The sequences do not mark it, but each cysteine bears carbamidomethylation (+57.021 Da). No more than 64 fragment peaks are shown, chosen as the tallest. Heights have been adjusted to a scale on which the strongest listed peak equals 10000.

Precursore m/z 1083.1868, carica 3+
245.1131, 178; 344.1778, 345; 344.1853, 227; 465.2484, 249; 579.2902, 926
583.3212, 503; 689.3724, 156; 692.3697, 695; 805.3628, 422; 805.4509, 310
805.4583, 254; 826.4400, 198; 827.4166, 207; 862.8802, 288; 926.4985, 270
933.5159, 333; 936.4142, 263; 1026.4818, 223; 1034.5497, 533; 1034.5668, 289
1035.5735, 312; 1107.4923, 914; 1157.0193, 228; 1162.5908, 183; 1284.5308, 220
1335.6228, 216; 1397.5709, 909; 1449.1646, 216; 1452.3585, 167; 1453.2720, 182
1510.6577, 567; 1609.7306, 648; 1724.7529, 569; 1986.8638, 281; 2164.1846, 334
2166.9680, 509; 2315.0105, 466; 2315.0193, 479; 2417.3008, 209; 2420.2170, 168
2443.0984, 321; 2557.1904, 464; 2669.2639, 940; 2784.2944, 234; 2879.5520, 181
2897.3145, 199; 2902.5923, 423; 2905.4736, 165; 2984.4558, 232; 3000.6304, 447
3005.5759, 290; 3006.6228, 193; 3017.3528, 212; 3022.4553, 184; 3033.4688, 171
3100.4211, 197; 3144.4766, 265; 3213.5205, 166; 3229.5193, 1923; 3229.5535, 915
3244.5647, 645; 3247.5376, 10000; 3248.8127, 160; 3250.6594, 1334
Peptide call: ATHYHNESDDINIVDFDNLTQIINNFGK [good, 90%]
Formula: C142H211N39O49
Precursor mass error: +5.2 ppm
Matched intensity: 58%
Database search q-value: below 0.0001
Source protein: Peptidase M28 (D1632_03190, A0A3M7LE16)
Measured neutral mass: 3246.539 Da
What each peak is: y4 465.2484 | y5 579.2902 | y6 692.3697 | b14++ 805.3628 | y7 805.4583 | b15++ 862.8802 | y8 933.5159 | b16++ 936.4142 | y9 1034.5668 | y9 isotope 1035.5735 | b19++ 1107.4923 | b12 1397.5709 | b25++ 1449.1646 | b13 1510.6577 | b14 1609.7306 | b15 1724.7529 | b17 1986.8638 | b20 2315.0193 | b21 2443.0984 | b23 2669.2639 | b25 2897.3145 | prec 3247.5376

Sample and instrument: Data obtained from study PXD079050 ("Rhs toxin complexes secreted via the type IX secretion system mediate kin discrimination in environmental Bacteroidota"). Biological source: Chryseobacterium nematophagum. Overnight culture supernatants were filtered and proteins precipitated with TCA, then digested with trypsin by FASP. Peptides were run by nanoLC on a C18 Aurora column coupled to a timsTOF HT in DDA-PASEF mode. Recorded for this sample: material: culture supernatant (secreted proteins); time: overnight culture; extract: TCA precipitation. Enzyme: trypsin. Data were collected on timsTOF HT.